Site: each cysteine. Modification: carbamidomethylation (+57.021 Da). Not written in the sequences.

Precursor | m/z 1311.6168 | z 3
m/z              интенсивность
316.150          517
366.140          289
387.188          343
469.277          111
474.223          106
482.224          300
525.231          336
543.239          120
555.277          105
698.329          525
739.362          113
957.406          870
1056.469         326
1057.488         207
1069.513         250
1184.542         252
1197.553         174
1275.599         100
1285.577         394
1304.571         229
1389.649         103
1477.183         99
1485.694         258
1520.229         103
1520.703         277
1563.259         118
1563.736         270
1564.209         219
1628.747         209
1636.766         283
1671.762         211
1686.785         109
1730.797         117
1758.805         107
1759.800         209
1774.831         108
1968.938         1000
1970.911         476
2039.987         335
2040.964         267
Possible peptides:
  SEVASSVFSSSSTQGVTN(deam)HAPLSGESLTQVGSDCYTVR - 40%
  SEVASSVFSSSSTQGVTNHAPLSGESLTQVGSDCYTVR isolated at M+1 - 40%
  SEVASSVFSSSSTQ(deam)GVTNHAPLSGESLTQVGSDCYTVR - 5%
Protein match: Oxysterol-binding protein-related protein 11 (OSBPL11, Q9BXB4)
Taxon: Homo sapiens
Neutral mass: 3931.829 Da
Fragment ions (top candidate): [(316.150, "b3"), (387.188, "b4"), (474.223, "b5"), (543.239, "b6-H2O"), (698.329, "y5"), (957.406, "y8"), (1056.469, "y9"), (1184.542, "y10"), (1285.577, "y11"), (1389.649, "y26²⁺"), (1485.694, "y13"), (1520.229, "y29²⁺"), (1563.736, "y30²⁺"), (1628.747, "y31-NH3²⁺"), (1671.762, "y15"), (1686.785, "y32²⁺"), (1758.805, "y16"), (1759.800, "y16+i"), (1968.938, "y18"), (2039.987, "y19")]

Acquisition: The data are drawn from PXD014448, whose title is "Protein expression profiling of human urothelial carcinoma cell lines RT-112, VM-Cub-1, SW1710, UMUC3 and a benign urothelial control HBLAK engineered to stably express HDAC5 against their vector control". Sample from Homo sapiens. Recorded for this sample: strain: RT-112; material: cultured cells; genotype: empty vector control; health: urothelial carcinoma; medium: DMEM GlutaMAX with 10% fetal calf serum. Digestion of the proteins employed trypsin. The measurements used Q Exactive as the mass spectrometer and HCD for fragmentation.